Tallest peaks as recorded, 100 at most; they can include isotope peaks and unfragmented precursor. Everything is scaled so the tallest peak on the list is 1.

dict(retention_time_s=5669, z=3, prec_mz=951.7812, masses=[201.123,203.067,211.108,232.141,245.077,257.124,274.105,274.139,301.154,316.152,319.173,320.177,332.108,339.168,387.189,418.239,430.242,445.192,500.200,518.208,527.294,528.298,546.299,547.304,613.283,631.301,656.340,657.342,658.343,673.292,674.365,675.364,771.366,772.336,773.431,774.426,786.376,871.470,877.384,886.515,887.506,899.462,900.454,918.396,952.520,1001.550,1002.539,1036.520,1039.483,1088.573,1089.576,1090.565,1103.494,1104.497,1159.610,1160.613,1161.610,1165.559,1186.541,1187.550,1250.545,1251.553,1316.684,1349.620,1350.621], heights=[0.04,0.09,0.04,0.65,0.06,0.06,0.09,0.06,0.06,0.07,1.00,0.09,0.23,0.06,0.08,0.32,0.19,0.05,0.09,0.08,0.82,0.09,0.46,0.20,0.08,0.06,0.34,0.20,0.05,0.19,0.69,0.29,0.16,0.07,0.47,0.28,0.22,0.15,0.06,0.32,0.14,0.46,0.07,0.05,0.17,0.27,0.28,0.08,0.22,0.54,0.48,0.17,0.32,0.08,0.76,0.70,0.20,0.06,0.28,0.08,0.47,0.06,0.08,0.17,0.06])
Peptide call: SVSDELGSMATNSDGSGVASDLVQQVSGR
Confidence: probable
Formula: C113H189N35O49S; Precursor mass error: +4.3 ppm; Measured neutral mass: 2852.322 Da
Labelled peaks: 203.067: int SD, 232.141: y2, 245.077: int DE, 257.124: int QQ, 274.105: int ASD, 274.139: b3, 316.152: int SDL, 319.173: y3, 320.177: y3+i, 332.108: int SDE, 387.189: int ELGS, 418.239: y4, 445.192: int SDEL, 500.200: b5-H2O, 518.208: b5, 546.299: y5, 547.304: y5+i, 613.283: b6-H2O, 631.301: b6, 656.340: y6-H2O, 657.342: y6-H2O+i, 658.343: y6-H2O+2i, 674.365: y6, 675.364: y6+i, 773.431: y7, 886.515: y8, 1001.550: y9, 1088.573: y10, 1089.576: y10+i, 1103.494: y23-NH3²⁺, 1159.610: y11, 1160.613: y11+i, 1161.610: y11+2i

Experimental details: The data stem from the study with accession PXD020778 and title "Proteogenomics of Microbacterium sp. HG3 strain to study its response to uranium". The sample is from Microbacterium sp. enzyme=trypsin. What were the spectra measured on? Q Exactive HF.